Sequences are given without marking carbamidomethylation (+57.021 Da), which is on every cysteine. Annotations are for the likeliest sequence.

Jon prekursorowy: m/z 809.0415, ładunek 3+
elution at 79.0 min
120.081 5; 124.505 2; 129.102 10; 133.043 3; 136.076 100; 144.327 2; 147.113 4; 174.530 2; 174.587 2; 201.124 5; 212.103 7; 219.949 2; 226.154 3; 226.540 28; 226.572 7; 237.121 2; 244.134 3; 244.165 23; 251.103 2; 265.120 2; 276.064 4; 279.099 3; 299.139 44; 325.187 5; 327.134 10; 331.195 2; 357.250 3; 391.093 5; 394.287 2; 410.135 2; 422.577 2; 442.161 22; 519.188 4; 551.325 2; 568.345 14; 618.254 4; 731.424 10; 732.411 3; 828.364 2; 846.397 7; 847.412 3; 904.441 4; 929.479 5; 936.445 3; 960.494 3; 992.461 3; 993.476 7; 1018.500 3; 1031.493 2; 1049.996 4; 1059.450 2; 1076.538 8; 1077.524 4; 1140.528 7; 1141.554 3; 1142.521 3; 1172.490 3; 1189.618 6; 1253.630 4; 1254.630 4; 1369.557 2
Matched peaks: y1 +K 147.11 | y2 +P 244.17 | y3 +L 357.25 | y5 +PN 568.35 | y8 +M(ox)DY 993.48 | y9 +F 1140.53 | y10 +L 1253.63 | y17++ 1050.00 | b2 +YY 327.13 | b3 +D 442.16 | b9 1172.49 | y1-H2O 129.10 | y2-H2O 226.15 | y5-NH3 551.33 | y8-CH4SO 929.48 | y9-CH4SO 1076.54 | y14-NH3++ 847.41 | a2 299.14 | PN internal 212.10 | YD-CO internal 251.10 | CD internal 276.06 | YD internal 279.10 | PNL internal 325.19 | CDD internal 391.09 | FM(ox)D internal 410.14 | CDDK internal 519.19 | imm. F 120.08 | imm. C(cam) 133.04 | imm. Y 136.08 | y10 isotope 1254.63
Candidate: YYDICDDKVLFM(ox)DYPNLPK (0.99)
Mods: oxidation on M12
Formula: C111H161N23O34S2
Calculated mass: 2424.1018 Da
Intensity explained: 72%
Backbone bonds with an ion: 9 of 18
Neutral mass: 2424.103 Da
Order not shown by the fragments: I4-V9, M12-Y14, P15-N16

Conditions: The sample originates from Fomitopsis pinicola. Proteins were digested with trypsin. The instrument used was Orbitrap Exploris 480.